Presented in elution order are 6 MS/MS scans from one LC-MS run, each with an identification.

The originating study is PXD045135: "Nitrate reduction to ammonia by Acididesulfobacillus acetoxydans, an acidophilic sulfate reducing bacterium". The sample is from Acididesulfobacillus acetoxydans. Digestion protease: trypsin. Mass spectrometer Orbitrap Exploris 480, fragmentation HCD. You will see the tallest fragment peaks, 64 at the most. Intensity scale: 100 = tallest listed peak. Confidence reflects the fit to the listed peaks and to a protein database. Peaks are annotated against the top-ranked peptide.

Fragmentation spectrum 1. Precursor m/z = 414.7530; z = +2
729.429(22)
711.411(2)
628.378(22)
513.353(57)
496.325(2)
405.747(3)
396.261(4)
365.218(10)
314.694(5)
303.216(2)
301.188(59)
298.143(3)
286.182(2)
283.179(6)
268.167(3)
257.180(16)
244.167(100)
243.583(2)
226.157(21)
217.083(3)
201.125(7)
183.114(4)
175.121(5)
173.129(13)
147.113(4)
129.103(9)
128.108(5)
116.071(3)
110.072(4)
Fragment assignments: {"173.129": "a2", "175.121": "y1", "183.114": "b2-H2O", "201.125": "b2", "217.083": "TD internal", "257.180": "y4^2", "298.143": "b3-H2O", "303.216": "y2", "314.694": "y5^2", "365.218": "y6^2", "405.747": "prec-H2O^2", "496.325": "y4-NH3", "513.353": "y4", "628.378": "y5", "729.429": "y6"}
First choice: VTDPLKR
Confidence: 99%
Also possible: none found
Residues whose order the peaks leave open: P4-L5

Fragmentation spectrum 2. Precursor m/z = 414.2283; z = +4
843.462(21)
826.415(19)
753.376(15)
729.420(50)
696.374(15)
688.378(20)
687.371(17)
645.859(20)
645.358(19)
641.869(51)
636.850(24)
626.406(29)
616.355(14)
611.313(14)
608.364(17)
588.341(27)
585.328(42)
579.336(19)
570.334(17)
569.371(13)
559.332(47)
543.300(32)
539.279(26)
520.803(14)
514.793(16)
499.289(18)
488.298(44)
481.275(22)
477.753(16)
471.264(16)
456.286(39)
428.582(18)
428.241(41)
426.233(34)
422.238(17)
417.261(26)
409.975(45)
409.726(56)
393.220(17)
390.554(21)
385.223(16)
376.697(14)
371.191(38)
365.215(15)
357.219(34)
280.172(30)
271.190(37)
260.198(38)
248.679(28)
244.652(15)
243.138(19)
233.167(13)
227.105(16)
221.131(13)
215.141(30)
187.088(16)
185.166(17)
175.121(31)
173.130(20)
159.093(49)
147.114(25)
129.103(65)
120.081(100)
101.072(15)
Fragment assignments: {"101.072": "a1", "129.103": "y1-H2O", "147.114": "y1", "159.093": "Imm-W", "244.652": "y4^2", "280.172": "y5^2", "376.697": "b6-H2O^2", "385.223": "ERV internal", "390.554": "y10^3", "393.220": "y7^2", "409.726": "prec-H2O^4", "409.975": "prec-NH3^4", "417.261": "y3", "426.233": "b7-H2O^2", "488.298": "y4", "520.803": "y9^2", "539.279": "b9-H2O^2", "559.332": "y5", "585.328": "y10^2", "641.869": "y11^2", "688.378": "y6", "753.376": "b6-NH3"}
First choice: QGWLERVPEAANRK
Confidence: 99%
Also possible: none found
Residues whose order the peaks leave open: Q1-W3, R6-V7, N12-R13
Further peaks fit a co-eluting peptide: IKDVIIENPEKDLK, 4+, precursor 414.24. Ions: y2 260.198, b3 357.219, b4 456.286, b5 569.371, y6 729.420, y7 843.462

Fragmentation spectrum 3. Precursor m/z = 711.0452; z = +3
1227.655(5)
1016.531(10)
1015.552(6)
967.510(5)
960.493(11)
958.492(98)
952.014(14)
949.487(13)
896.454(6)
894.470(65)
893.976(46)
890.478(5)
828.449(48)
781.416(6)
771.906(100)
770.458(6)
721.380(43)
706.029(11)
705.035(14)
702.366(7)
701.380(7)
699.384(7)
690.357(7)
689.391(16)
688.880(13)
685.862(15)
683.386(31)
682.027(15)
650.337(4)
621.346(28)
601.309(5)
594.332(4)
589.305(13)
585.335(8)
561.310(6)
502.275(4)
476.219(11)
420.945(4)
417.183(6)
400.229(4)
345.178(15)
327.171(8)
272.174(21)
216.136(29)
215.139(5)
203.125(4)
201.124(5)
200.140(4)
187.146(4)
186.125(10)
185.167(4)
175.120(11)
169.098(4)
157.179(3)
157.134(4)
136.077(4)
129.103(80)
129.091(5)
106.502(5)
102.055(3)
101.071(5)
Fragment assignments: {"101.071": "Imm-Q", "102.055": "Imm-E", "175.120": "y1", "187.146": "LT-CO internal", "215.139": "LT internal", "216.136": "b2", "327.171": "b3-H2O", "345.178": "b3", "476.219": "b4", "502.275": "KEML internal", "561.310": "a5", "589.305": "b5", "621.346": "y12^2", "682.027": "y19^3", "685.862": "y13^2", "690.357": "b6", "705.035": "prec-H2O^3", "721.380": "y14^2", "771.906": "y15^2", "828.449": "y16^2", "893.976": "y17^2", "894.470": "y17^2 13C", "949.487": "y18-H2O^2", "958.492": "y18^2"}
First choice: SKEMLTAEGQAAAAAQLRER
Confidence: 90%
Also possible: none found
Residues whose order the peaks leave open: G9-E19

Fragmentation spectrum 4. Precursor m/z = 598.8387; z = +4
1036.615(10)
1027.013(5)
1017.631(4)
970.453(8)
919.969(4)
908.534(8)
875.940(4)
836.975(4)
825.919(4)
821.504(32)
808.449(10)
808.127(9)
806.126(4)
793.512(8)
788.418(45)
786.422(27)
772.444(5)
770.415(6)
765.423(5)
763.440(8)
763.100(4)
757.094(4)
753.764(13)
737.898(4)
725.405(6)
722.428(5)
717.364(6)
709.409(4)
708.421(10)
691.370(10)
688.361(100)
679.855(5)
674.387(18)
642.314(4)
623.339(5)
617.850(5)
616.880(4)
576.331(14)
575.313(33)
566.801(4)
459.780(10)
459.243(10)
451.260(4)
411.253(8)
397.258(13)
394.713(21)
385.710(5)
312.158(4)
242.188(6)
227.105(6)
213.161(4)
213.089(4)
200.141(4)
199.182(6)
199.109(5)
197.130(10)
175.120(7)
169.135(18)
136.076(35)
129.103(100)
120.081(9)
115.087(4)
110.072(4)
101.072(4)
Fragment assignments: {"101.072": "Imm-Q", "110.072": "Imm-H", "129.103": "a2", "169.135": "PV-CO internal", "175.120": "y1", "197.130": "PV internal", "199.109": "PE-CO internal", "227.105": "PE internal", "411.253": "b8^2", "451.260": "b9-NH3^2", "459.243": "y12^3", "459.780": "b9^2", "566.801": "y10-NH3^2", "575.313": "y10^2", "679.855": "y12-NH3^2", "688.361": "y12^2", "708.421": "b7", "737.898": "y13^2", "786.422": "y14^2", "793.512": "a8", "821.504": "b8", "1017.631": "b10"}
First choice: VGQRLPGLPVPEPVVRAEEGHR
Confidence: 90%
Also possible: none found
Residues whose order the peaks leave open: V1-G7, P11-E12, P13-H21

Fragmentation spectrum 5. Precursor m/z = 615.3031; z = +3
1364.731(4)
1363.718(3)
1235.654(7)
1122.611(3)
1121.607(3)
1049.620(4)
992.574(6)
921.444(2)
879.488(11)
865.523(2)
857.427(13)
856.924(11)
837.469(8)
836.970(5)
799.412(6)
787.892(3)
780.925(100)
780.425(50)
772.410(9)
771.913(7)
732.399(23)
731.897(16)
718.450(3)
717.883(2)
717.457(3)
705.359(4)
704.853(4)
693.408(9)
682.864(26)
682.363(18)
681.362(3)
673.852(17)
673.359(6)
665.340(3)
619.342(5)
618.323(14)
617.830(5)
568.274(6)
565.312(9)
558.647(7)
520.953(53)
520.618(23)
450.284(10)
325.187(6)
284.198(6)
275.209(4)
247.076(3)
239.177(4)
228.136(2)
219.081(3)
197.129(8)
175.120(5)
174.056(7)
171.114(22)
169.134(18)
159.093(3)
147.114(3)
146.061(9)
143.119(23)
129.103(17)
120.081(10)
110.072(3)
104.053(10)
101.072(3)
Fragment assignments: {"101.072": "Imm-Q", "104.053": "Imm-M", "129.103": "y1-H2O", "147.114": "y1", "219.081": "a2", "247.076": "b2", "275.209": "y2", "717.883": "y11^2", "799.412": "y12^2", "856.924": "y13^2", "857.427": "y13^2 13C", "921.444": "y7"}
First choice: MDYIRMIEEEQMKK
Confidence: 90%
Also possible: none found
Residues whose order the peaks leave open: I4-I7, E8-M12
Further peaks fit a co-eluting peptide: GLLPVQNELWKDKFR, 3+, precursor 615.02. Ions: b2 171.114, y1 175.120, b3 284.198, y3 450.284, y4 565.312, y5 693.408, y6 879.488, y7 992.574, y9 1235.654, y10 1363.718

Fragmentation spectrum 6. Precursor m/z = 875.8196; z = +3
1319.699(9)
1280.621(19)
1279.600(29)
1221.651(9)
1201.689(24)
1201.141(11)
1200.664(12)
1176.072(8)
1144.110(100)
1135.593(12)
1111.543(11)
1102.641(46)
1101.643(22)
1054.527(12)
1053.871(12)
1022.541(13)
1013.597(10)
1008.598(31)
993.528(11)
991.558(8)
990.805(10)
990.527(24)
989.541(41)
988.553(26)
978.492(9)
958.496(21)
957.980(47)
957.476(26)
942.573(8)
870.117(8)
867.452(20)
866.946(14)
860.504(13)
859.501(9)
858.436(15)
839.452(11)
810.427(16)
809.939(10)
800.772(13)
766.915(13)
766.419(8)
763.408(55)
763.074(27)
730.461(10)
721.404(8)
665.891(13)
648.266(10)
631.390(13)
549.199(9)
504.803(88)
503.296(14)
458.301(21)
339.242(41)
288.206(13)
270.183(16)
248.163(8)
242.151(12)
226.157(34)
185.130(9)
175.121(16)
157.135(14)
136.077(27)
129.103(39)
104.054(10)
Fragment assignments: {"104.054": "Imm-M", "136.077": "Imm-Y", "175.121": "y1", "226.157": "b2", "288.206": "y2", "339.242": "b3", "504.803": "y9^2", "763.074": "y20^3", "763.408": "y20^3 13C", "800.772": "y21^3", "993.528": "y17^2", "1008.598": "y9", "1135.593": "y20-NH3^2", "1144.110": "y20^2", "1200.664": "y21^2"}
First choice: PKIPFGPTYKEMLDPGRIAPEIR
Confidence: 90%
Also possible: none found
Residues whose order the peaks leave open: P1-K2, P4-G6, P7-D14, P15-E21